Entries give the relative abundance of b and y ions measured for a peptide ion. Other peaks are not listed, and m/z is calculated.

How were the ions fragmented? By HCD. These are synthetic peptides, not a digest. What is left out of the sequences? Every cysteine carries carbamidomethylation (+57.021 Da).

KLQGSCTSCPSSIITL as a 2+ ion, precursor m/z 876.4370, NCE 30
132.1019 : 0.08 [y1]
233.1496 : 1.00 [y2]
242.1863 : 0.09 [b2]
346.2336 : 0.19 [y3]
370.2449 : 0.19 [b3]
427.2664 : 0.03 [b4]
511.7233 : 0.13 [b9++]
514.2984 : 0.11 [b5]
560.2497 : 0.09 [b10++]
603.7657 : 0.13 [b11++]
647.2817 : 0.21 [b12++]
674.3290 : 0.11 [b6]
703.8238 : 0.12 [b13++]
730.4345 : 0.13 [y7]
760.3658 : 0.05 [b14++]
775.3767 : 0.15 [b7]
810.8896 : 0.16 [b15++]
862.4088 : 0.25 [b8]
1022.4394 : 1.00 [b9]
1206.5242 : 0.10 [b11]
1293.5562 : 0.18 [b12]
1406.6403 : 0.19 [b13]
1519.7244 : 0.03 [b14]

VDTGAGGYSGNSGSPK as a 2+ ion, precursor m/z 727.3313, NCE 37
147.1128 : 0.12 [y1]
215.1026 : 0.61 [b2]
244.1656 : 0.71 [y2]
316.1503 : 0.06 [b3]
331.1976 : 0.24 [y3]
373.1718 : 0.07 [b4]
388.2191 : 0.17 [y4]
444.2089 : 0.07 [b5]
475.2511 : 0.29 [y5]
558.2518 : 0.04 [b7]
589.2940 : 0.13 [y6]
646.3155 : 0.38 [y7]
733.3475 : 0.74 [y8]
896.4108 : 0.27 [y9]
953.4323 : 0.37 [y10]
1010.4537 : 1.00 [y11]
1081.4908 : 0.21 [y12]
1138.5123 : 0.31 [y13]
1239.5601 : 0.11 [y14]
1354.5869 : 0.05 [y15]

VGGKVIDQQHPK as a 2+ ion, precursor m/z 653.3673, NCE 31
147.1128 : 0.06 [y1]
157.0972 : 0.03 [b2]
214.1186 : 0.04 [b3]
244.1656 : 0.94 [y2]
342.2136 : 0.49 [b4]
381.2245 : 0.19 [y3]
441.2820 : 0.60 [b5]
509.2831 : 0.07 [y4]
531.7881 : 0.11 [b10++]
546.8116 : 0.11 [y9++]
554.3661 : 0.20 [b6]
575.3224 : 0.27 [y10++]
580.3146 : 0.04 [b11++]
603.8331 : 0.46 [y11++]
637.3416 : 0.39 [y5]
669.3930 : 0.33 [b7]
752.3686 : 0.52 [y6]
797.4516 : 0.04 [b8]
865.4526 : 1.00 [y7]
925.5101 : 0.13 [b9]
964.5211 : 0.80 [y8]
1062.5691 : 0.57 [b10]
1149.6375 : 0.03 [y10]
1206.6589 : 0.02 [y11]

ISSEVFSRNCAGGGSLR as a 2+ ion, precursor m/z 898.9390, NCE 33
175.1190 : 1.00 [y1]
201.1234 : 0.24 [b2]
288.2030 : 0.10 [y2]
417.1980 : 0.18 [b4]
516.2664 : 0.10 [b5]
546.2994 : 0.19 [y6]
617.3365 : 0.15 [y7]
690.8437 : 0.86 [y13++]
777.3672 : 0.21 [y8]
842.3970 : 0.17 [y16++]
891.4101 : 0.49 [y9]
906.4680 : 0.18 [b8]
1251.5786 : 0.14 [b11]
1622.7592 : 0.27 [b16]

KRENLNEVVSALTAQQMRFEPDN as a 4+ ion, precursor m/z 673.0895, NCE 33
133.0608 : 0.63 [y1]
248.0877 : 0.18 [y2]
285.2033 : 0.01 [b2]
345.1405 : 1.00 [y3]
378.2116 : 0.03 [b6++]
390.5473 : 0.01 [b10+++]
414.2459 : 0.01 [b3]
442.7329 : 0.25 [b7++]
474.1831 : 0.01 [y4]
485.6036 : 0.04 [b13+++]
492.2671 : 0.43 [b8++]
509.2826 : 0.01 [b14+++]
541.8013 : 0.18 [b9++]
585.3173 : 0.17 [b10++]
620.8359 : 0.44 [b11++]
641.3729 : 0.04 [b5]
677.3779 : 0.19 [b12++]
690.3688 : 0.04 [b18+++]
727.9017 : 0.09 [b13++]
739.3917 : 0.01 [b19+++]
755.4158 : 0.05 [b6]
763.4203 : 0.05 [b14++]
777.3526 : 0.09 [y6]
804.3777 : 0.01 [y14++]
827.4496 : 0.03 [b15++]
884.4584 : 0.10 [b7]
908.3931 : 0.10 [y7]
983.5269 : 0.09 [b8]
1035.0497 : 0.01 [b18++]
1036.4517 : 0.07 [y8]
1082.5953 : 0.06 [b9]
1164.5103 : 0.03 [y9]
1169.6273 : 0.01 [b10]
1173.1051 : 0.02 [b20++]
1240.6644 : 0.04 [b11]

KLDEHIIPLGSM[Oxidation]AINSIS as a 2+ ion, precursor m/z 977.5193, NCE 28
110.0706 : 0.01 [H immonium]
219.1339 : 0.03 [y2]
242.1863 : 0.01 [b2]
357.2133 : 0.04 [b3]
420.2089 : 0.03 [y4]
486.2558 : 0.02 [b4]
602.3402 : 0.02 [b11++]
623.3148 : 0.07 [b5]
675.8579 : 0.09 [b12++]
711.3765 : 0.32 [b13++]
736.3988 : 0.31 [b6]
751.3655 : 0.01 [y7]
767.9185 : 0.18 [b14++]
799.4163 : 0.02 [y15++]
824.9400 : 0.17 [b15++]
849.4828 : 1.00 [b7]
868.4560 : 0.32 [b16++]
895.4189 : 0.01 [y9]
913.4719 : 0.02 [y17++]
924.9980 : 0.22 [b17++]
946.5356 : 0.03 [b8]
1059.6198 : 0.08 [b9]
1105.5558 : 0.27 [y11]
1116.6411 : 0.02 [b10]
1203.6732 : 0.02 [b11]
1218.6399 : 0.03 [y12]
1350.7086 : 0.01 [b12]
1421.7457 : 0.02 [b13]
1534.8298 : 0.02 [b14]

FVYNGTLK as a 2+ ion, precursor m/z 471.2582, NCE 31
147.1128 : 0.04 [y1]
247.1441 : 0.13 [b2]
260.1969 : 0.07 [y2]
348.1898 : 0.01 [y6++]
361.2445 : 0.03 [y3]
397.7240 : 0.01 [y7++]
418.2660 : 0.09 [y4]
532.3090 : 0.13 [y5]
695.3723 : 1.00 [y6]
794.4407 : 0.18 [y7]

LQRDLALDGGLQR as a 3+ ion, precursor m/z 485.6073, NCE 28
175.1190 : 0.06 [y1]
208.6344 : 0.02 [y3++]
237.1452 : 0.01 [y4++]
242.1499 : 0.02 [b2]
257.1426 : 0.04 [b4++]
265.6559 : 0.03 [y5++]
303.1775 : 0.11 [y2]
313.6847 : 0.05 [b5++]
323.1694 : 0.04 [y6++]
349.2032 : 0.10 [b6++]
379.7114 : 0.05 [y7++]
398.2510 : 0.01 [b3]
405.7452 : 0.02 [b7++]
416.2616 : 0.07 [y3]
463.2587 : 0.06 [b8++]
473.2831 : 0.17 [y4]
513.2780 : 0.11 [b4]
520.2802 : 0.01 [b10++]
530.3045 : 0.69 [y5]
607.3360 : 0.06 [y11++]
626.3621 : 0.17 [b5]
645.3315 : 1.00 [y6]
671.3653 : 0.07 [y12++]
697.3992 : 0.94 [b6]
758.4155 : 0.21 [y7]
810.4832 : 0.12 [b7]
829.4526 : 0.03 [y8]
925.5101 : 0.04 [b8]
982.5316 : 0.01 [b9]
1039.5531 : 0.02 [b10]

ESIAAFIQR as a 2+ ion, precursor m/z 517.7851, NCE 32
175.1190 : 0.12 [y1]
217.0819 : 0.13 [b2]
282.1686 : 0.02 [y4++]
303.1775 : 0.12 [y2]
317.6872 : 0.01 [y5++]
330.1660 : 0.04 [b3]
401.2031 : 0.02 [b4]
409.7478 : 0.01 [y7++]
416.2616 : 0.23 [y3]
472.2402 : 0.01 [b5]
563.3300 : 0.59 [y4]
634.3671 : 0.80 [y5]
705.4042 : 1.00 [y6]
818.4883 : 0.16 [y7]
905.5203 : 0.04 [y8]

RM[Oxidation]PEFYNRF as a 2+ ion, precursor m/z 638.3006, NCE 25
166.0863 : 0.36 [y1]
304.1438 : 0.30 [b2]
530.2391 : 0.49 [b4]
555.7611 : 1.00 [b8++]
677.3076 : 0.27 [b5]
746.3621 : 0.44 [y5]
840.3709 : 0.38 [b6]
954.4138 : 0.43 [b7]
972.4574 : 0.69 [y7]
1119.4928 : 0.39 [y8]

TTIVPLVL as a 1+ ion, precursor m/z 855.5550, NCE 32
203.1026 : 0.15 [b2]
231.1703 : 0.28 [y2]
316.1867 : 0.48 [b3]
344.2544 : 0.04 [y3]
415.2551 : 0.22 [b4]
441.3072 : 1.00 [y4]
512.3079 : 0.09 [b5]
540.3755 : 0.07 [y5]
625.3920 : 0.09 [b6]
724.4603 : 0.03 [b7]

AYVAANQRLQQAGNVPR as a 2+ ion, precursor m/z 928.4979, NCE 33
175.1190 : 0.28 [y1]
235.1077 : 0.86 [b2]
272.1717 : 1.00 [y2]
334.1761 : 0.74 [b3]
371.2401 : 0.19 [y3]
405.2133 : 0.38 [b4]
476.2504 : 0.14 [b5]
485.2831 : 0.05 [y4]
542.3045 : 0.28 [y5]
558.3015 : 0.17 [b10++]
613.3416 : 0.41 [y6]
622.3307 : 0.05 [b11++]
633.8549 : 0.16 [y11++]
686.3600 : 0.04 [b13++]
690.8763 : 0.13 [y12++]
718.3519 : 0.05 [b7]
726.3950 : 0.06 [y13++]
741.4002 : 0.34 [y7]
761.9135 : 0.12 [y14++]
792.9157 : 0.23 [b15++]
811.4477 : 0.07 [y15++]
869.4588 : 0.39 [y8]
874.4530 : 0.28 [b8]
982.5428 : 0.62 [y9]
987.5370 : 0.17 [b9]
1115.5956 : 0.20 [b10]
1243.6542 : 0.12 [b11]
1314.6913 : 0.12 [b12]
1485.7557 : 0.23 [b14]
1584.8241 : 0.36 [b15]

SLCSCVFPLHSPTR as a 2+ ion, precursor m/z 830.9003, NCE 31
175.1190 : 0.07 [y1]
201.1234 : 0.11 [b2]
361.1540 : 0.12 [b3]
373.2194 : 0.16 [y3]
404.2272 : 0.01 [y7++]
448.1860 : 0.04 [b4]
460.2514 : 0.28 [y4]
477.7614 : 0.04 [y8++]
597.3104 : 0.15 [y5]
607.3110 : 0.04 [y10++]
608.2167 : 0.03 [b5]
650.8270 : 0.04 [y11++]
707.2851 : 0.03 [b6]
710.3944 : 0.06 [y6]
730.8423 : 0.18 [y12++]
807.4471 : 1.00 [y7]
854.3535 : 0.01 [b7]
954.5156 : 0.63 [y8]
1053.5840 : 0.25 [y9]
1201.5493 : 0.03 [b10]
1213.6146 : 0.20 [y10]
1288.5813 : 0.01 [b11]
1300.6467 : 0.27 [y11]
1460.6774 : 0.10 [y12]

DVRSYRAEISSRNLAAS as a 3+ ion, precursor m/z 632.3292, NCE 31
106.0499 : 0.83 [y1]
177.0870 : 1.00 [y2]
215.1026 : 0.23 [b2]
248.1241 : 0.14 [y3]
371.2037 : 0.48 [b3]
389.2037 : 0.83 [b6++]
475.2511 : 0.25 [y5]
489.2436 : 0.95 [b8++]
545.7856 : 0.18 [b9++]
589.3016 : 0.38 [b10++]
710.8682 : 0.20 [b12++]
718.3842 : 0.28 [y7]
719.3759 : 0.29 [y13++]
762.8919 : 0.78 [y14++]
805.4163 : 0.49 [y8]
918.5003 : 0.50 [y9]
1047.5430 : 0.13 [y10]
1118.5801 : 0.25 [y11]